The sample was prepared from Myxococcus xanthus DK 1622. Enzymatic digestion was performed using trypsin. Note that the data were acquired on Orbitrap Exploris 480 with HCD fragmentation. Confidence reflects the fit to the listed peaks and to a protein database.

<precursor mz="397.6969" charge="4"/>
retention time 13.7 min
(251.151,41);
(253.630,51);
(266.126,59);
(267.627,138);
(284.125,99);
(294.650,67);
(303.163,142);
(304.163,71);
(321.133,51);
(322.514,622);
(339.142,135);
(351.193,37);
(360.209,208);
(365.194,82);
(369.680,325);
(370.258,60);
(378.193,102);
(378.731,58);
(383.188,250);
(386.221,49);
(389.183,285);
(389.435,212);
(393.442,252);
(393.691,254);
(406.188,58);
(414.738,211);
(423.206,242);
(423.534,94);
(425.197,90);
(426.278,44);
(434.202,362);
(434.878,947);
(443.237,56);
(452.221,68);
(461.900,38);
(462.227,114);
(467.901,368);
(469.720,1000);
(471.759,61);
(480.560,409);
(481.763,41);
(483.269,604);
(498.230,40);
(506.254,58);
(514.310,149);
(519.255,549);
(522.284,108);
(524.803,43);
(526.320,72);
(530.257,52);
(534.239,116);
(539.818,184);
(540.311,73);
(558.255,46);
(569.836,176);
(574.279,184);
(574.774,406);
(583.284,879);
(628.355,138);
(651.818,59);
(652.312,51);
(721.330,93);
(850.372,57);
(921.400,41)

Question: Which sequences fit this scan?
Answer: WVHQVAEYDRER
Conf.: almost certain

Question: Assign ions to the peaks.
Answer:
469.720 y7 2+
434.878 y10 3+
583.284 y9 2+
519.255 y8 2+
574.774 y9-NH3 2+
467.901 y11 3+
434.202 y6 2+
369.680 y5 2+
393.691 precursor-NH3 4+ isotope
393.442 precursor-NH3 4+
574.279 y9-H2O 2+
267.627 b4-NH3 2+
721.330 y5-NH3
425.197 y6-H2O 2+
365.194 internal VHQ
304.163 y2
651.818 y10 2+
266.126 internal HQ
850.372 y6-NH3
443.237 y3-NH3
921.400 y7-NH3